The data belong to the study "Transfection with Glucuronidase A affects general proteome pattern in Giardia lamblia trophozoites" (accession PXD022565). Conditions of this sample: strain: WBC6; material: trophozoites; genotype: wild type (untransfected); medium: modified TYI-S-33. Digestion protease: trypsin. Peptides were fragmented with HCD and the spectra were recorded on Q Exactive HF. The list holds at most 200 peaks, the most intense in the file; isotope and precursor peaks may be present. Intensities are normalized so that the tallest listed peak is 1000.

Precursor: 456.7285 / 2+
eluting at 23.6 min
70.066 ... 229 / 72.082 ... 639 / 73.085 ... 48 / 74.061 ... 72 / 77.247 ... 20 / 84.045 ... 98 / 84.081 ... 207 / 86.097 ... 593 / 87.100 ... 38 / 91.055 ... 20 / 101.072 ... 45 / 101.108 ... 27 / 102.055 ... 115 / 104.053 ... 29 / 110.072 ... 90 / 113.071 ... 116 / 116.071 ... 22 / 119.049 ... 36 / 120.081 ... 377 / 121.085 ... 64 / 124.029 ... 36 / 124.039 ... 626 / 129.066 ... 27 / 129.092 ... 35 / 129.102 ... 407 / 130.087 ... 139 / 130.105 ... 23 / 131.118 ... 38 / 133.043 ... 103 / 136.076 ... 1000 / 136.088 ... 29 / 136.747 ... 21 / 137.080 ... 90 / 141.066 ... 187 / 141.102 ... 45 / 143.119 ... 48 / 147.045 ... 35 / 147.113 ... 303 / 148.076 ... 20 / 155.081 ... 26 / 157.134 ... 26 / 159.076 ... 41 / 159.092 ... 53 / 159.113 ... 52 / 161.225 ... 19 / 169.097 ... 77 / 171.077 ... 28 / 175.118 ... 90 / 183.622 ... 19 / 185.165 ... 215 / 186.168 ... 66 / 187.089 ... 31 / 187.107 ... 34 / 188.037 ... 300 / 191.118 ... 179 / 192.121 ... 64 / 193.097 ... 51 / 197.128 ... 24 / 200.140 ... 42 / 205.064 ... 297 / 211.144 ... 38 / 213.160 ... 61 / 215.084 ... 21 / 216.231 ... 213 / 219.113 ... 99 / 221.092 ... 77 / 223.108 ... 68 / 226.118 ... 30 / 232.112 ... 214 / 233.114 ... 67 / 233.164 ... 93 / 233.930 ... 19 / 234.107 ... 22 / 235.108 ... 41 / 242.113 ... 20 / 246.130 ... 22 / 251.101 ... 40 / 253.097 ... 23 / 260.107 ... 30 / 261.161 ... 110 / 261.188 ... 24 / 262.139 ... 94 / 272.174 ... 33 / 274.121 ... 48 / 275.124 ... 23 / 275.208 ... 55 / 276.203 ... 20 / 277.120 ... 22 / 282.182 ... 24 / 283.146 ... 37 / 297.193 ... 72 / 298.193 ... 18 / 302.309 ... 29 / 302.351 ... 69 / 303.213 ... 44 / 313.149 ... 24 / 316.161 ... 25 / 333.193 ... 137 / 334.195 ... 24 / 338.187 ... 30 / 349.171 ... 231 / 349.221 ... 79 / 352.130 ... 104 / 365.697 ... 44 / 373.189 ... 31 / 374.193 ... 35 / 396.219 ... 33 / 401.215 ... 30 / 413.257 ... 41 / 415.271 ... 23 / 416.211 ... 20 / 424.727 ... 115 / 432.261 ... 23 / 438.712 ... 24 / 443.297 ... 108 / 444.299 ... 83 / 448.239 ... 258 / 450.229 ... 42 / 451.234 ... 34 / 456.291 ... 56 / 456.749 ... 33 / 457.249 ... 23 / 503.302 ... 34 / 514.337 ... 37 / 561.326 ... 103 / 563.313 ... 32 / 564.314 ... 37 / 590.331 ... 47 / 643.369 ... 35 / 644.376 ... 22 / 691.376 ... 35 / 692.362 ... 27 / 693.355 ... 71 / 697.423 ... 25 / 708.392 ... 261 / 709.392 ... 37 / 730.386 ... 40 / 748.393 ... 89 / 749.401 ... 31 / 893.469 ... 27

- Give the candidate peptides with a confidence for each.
    GM(+15.99)FIVSDK: very high

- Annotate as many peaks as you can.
    72.082 V immonium
  86.097 L/I immonium
  129.102 y1-18
  120.081 F immonium
  147.113 y1
  205.064 b2
  708.392 y6
  448.239 y4
  349.171 y3
  84.081 K-17 immonium
  141.066 b2-64
  130.087 y1-17
  424.727 precursor-64^2+
  352.130 b3
  561.326 y5
  262.139 y2
  121.085 F immonium isotope
  73.085 V immonium isotope
  87.100 L/I immonium isotope
  709.392 y6 isotope
  401.215 b4-64
  104.053 M immonium
  101.108 K immonium
  130.105 y1-18 isotope
Further peaks fit a co-eluting peptide: VLC(+57.02)VSYEAPAKK (3+), giving b2 213.160, y2 275.208, b3 373.189, y4 443.297, y5 514.337, y8 893.469